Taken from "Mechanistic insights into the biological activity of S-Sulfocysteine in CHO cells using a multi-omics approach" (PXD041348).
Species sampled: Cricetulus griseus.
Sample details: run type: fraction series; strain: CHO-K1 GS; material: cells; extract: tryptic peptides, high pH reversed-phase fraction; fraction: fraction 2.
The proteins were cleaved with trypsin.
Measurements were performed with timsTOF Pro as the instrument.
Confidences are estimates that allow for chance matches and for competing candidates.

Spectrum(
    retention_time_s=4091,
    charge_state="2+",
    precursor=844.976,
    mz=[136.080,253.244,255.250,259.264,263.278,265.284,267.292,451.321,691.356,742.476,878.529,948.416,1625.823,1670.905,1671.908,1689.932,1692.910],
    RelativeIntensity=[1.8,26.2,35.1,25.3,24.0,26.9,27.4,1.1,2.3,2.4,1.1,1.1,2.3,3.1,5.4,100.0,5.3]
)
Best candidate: [+304.2071]-SYQQGQLEK[+304.2071] - likely, 70%; another sequence or form - long shot, 30%
Neutral mass: 1687.937 Da
Peak identities: 451.321: y1 | 878.529: y5